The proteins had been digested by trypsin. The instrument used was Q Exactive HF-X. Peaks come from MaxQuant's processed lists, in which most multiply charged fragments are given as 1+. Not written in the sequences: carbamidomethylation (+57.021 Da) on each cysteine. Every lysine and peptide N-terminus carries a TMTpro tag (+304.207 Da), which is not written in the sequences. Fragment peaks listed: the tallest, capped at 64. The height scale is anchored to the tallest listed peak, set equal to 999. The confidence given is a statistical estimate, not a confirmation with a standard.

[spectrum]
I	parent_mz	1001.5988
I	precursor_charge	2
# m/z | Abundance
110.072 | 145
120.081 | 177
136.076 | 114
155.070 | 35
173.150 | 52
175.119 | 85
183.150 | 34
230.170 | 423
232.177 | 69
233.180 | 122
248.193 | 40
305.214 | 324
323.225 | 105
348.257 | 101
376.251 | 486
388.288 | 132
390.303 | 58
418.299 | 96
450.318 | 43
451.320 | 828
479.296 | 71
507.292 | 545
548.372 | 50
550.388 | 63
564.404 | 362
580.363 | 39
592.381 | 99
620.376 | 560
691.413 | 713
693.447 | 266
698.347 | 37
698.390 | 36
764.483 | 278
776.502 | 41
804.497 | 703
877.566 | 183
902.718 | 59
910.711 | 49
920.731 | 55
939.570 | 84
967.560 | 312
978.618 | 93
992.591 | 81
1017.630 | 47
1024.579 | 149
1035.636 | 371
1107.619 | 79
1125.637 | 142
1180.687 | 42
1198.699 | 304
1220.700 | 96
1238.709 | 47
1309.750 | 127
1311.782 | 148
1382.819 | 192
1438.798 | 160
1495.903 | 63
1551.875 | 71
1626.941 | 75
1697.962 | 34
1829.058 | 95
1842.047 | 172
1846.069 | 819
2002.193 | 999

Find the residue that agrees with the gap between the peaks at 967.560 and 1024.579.
The gap amounts to 57.019; the matching residue is glycine (G) at residue mass 57.021.

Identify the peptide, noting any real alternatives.
AMIALYGTLAELK
Probability correct: 99%

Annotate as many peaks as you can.
parent 2002.193, y1 451.320, b4 691.413, b5 804.497, b3 620.376, b2 507.292, b1 376.251, y7 1035.636, y2 564.404, whole tag 305.214, b6 967.560, y8 1198.699, y4 764.483, y3 693.447, y10 1382.819, y5 877.566, b11 1438.798, b7 1024.579, y9 1311.782, b8 1125.637, b10 1309.750, imm Y 136.076, a1 348.257, a3 592.381, b9-H2O 1220.700, y6 978.618, a6 939.570, parent-H2O 2+ 992.591, b8-H2O 1107.619, y12 1626.941, b12 1551.875, a2 479.296, y11 1495.903, y7-H2O 1017.630, b9 1238.709, y8-H2O 1180.687, a5 776.502

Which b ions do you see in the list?
b1, b2, b3, b4, b5, b6, b7, b8, b9, b10, b11 and b12.

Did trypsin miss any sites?
There are none.

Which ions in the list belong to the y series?
y1, y2, y3, y4, y5, y6, y7, y8, y9, y10, y11 and y12.

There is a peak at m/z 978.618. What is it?
The signal at m/z 978.618 corresponds to y6, namely the last 6 residues (TLAELK), charge 1+.